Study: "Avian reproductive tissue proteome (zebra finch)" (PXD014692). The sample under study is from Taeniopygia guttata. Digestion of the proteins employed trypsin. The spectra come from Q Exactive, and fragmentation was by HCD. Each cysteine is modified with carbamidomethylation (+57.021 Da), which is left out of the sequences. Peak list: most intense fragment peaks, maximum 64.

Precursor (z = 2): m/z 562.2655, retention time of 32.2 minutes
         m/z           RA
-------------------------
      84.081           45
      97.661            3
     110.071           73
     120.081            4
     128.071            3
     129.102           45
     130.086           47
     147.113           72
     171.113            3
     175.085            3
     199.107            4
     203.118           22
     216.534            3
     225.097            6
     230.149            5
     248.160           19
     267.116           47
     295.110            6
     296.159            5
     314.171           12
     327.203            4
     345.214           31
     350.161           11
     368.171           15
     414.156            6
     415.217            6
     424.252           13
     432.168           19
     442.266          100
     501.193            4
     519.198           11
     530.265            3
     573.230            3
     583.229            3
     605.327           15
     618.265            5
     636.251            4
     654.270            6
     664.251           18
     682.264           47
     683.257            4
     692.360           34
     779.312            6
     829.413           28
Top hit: M[+15.9949]FHSYPPTK (0.99)
Mods: oxidation on M1
Formula: C52H74N12O14S
Theoretical neutral mass: 1122.5168 Da
Explained intensity: 91%
Bonds covered: 7 of 8
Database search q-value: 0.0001
Measured neutral mass: 1122.516 Da
Order taken from the database: M1-F2
Assigned peaks:
147.113 → y1
248.160 → y2
345.214 → y3
442.266 → y4
605.327 → y5
692.360 → y6
829.413 → y7
415.217 → y7^2+
295.110 → b2
432.168 → b3
519.198 → b4
682.264 → b5
779.312 → b6
129.102 → y1-H2O
130.086 → y1-NH3
230.149 → y2-H2O
327.203 → y3-H2O
424.252 → y4-H2O
368.171 → b3-CH4SO
414.156 → b3-H2O
501.193 → b4-H2O
618.265 → b5-CH4SO
664.251 → b5-H2O
267.116 → a2
654.270 → a5
530.265 → p-CH4SO^2+
171.113 → PT-CO internal
199.107 → PT internal
225.097 → HS internal
296.159 → PPT internal
84.081 → imm(K-NH3)
110.071 → imm(H)
120.081 → imm(F)